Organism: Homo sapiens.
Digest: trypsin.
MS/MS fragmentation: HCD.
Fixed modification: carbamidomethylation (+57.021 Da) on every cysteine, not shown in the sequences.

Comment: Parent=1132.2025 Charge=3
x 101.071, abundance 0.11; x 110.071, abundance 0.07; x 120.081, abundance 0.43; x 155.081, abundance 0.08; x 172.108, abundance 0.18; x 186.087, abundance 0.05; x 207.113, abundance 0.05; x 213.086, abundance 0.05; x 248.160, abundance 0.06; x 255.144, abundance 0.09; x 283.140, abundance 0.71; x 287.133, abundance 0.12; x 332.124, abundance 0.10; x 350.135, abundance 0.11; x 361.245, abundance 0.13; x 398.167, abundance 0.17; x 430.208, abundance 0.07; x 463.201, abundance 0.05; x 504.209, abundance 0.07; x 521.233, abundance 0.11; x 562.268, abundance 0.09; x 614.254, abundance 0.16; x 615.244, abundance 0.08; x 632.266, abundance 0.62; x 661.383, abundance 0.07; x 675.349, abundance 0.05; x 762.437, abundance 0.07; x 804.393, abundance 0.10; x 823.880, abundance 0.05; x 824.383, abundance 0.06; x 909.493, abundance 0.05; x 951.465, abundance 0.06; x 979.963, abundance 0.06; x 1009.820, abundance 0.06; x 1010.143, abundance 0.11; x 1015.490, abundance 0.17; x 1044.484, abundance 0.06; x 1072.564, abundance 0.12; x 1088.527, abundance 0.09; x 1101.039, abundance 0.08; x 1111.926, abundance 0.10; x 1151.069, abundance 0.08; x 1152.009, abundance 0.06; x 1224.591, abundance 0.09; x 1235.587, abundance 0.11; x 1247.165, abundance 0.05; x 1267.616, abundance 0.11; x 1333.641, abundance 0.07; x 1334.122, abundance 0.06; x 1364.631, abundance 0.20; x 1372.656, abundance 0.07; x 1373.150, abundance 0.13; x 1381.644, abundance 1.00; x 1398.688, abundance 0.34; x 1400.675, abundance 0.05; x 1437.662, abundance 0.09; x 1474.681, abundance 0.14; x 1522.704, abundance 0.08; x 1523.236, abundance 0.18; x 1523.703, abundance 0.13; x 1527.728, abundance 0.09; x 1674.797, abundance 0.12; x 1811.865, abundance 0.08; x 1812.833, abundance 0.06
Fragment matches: 248.160 = y2 +TK; 361.245 = y3 +L; 661.383 = y6 +NSV; 762.437 = y7 +T; 909.493 = y8 +F; 1072.564 = y9 +Y; 1398.688 = y12 +PND; 1527.728 = y13 +E; 1674.797 = y14 +F; 1811.865 = y15 +H; 979.963 = y16 2+ +F; 1044.484 = y17 2+ +E; 1101.039 = y18 2+ +L; 1267.616 = y21 2+ +SFV; 1381.644 = y23 2+ +PM; 1522.704 = y26 2+ +PGQ; 1015.490 = y26 3+; 350.135 = b3 +FSD; 504.209 = b5 +PG; 632.266 = b6 +Q; 1372.656 = y23-H2O 2+; 1373.150 = y23-NH3 2+; 332.124 = b3-H2O; 614.254 = b6-H2O; 615.244 = b6-NH3; 207.113 = a2; 155.081 = internal PG; 186.087 = internal GQ; 213.086 = internal DP; 283.140 = internal PGQ; 398.167 = internal DPGQ; 463.201 = internal PMSF; 562.268 = internal PMSFV; 675.349 = internal PMSFVL; 101.071 = Imm-Q; 110.071 = Imm-H; 120.081 = Imm-F
First choice: FSDPGQPMSFVLEFHFEPNDYFTNSVLTK via the M+1 peak - 0.90
Calculated mass: 3392.5700 Da | Cleavages seen: 17 of 28 | Protein: Nucleosome assembly protein 1-like 4 (NAP1L4, Q99733) | Position in protein: 195-223 | Neutral mass: 3393.586 Da (M+1 peak) | Residues whose order the peaks leave open: F1-D3, P4-G5, P7-M8, S9-V11, P18-D20, N24-V26, T28-K29